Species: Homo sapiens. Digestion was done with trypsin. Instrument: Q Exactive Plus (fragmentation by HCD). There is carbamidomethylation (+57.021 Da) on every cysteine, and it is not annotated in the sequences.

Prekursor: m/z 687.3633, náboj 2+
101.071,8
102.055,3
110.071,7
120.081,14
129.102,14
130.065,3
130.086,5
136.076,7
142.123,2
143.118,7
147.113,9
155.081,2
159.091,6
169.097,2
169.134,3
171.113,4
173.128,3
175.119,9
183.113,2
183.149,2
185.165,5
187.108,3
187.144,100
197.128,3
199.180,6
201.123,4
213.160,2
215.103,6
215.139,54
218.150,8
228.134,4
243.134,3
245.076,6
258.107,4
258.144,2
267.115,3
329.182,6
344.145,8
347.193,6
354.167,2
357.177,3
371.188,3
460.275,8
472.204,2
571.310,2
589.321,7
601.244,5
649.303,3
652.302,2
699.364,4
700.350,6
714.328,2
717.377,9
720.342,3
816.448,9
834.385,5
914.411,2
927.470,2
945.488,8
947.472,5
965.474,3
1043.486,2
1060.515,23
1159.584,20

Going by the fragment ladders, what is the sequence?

The neutral mass of the precursor (m/z 687.3633, 2+) is 1372.712 Da.

y series, read from the C-terminus, beginning at water plus a proton (19.018):
y1 147.113: +128.095 = K
y2 218.150: +71.037 = A
y3 347.193: +129.043 = E
y4 460.275: +113.082 = L/I
y5 589.321: +129.046 = E
y6 717.377: +128.056 = Q
y7 816.448: +99.071 = V
y8 945.488: +129.040 = E
y9 1060.515: +115.027 = D
y10 1159.584: +99.069 = V
MH+ - last y ion: 214.14 = possibly L/I + T

What the steps support is (214.14 Da)VDEVQELEAK; they leave the rest open. Read L as L or I.

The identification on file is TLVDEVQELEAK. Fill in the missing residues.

TL accounts for the 214.14 gap (calc. 214.132).
The whole peptide comes to 1372.709 Da, against 1372.712 measured.

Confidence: 0.99
Ion assignments: 101.071 = imm. Q, 102.055 = imm. E, 129.102 = y1-H2O+, 130.086 = y1-NH3+, 147.113 = y1+, 185.165 = LV-CO internal, 187.108 = VD-CO internal, 187.144 = a2+, 197.128 = b2-H2O+, 201.123 = y2-NH3+, 213.160 = LV internal, 215.103 = VD internal, 215.139 = b2+, 218.150 = y2+, 228.134 = VQ internal, 243.134 = EL internal, 245.076 = DE internal, 258.107 = QE internal, 329.182 = y3-H2O+, 344.145 = VDE internal, 347.193 = y3+, 357.177 = EVQ internal, 460.275 = y4+, 472.204 = DEVQ internal, 571.310 = y5-H2O+, 589.321 = y5+, 699.364 = y6-H2O+, 700.350 = y6-NH3+, 717.377 = y6+, 816.448 = y7+, 927.470 = y8-H2O+, 945.488 = y8+, 1043.486 = y9-NH3+, 1060.515 = y9+, 1159.584 = y10+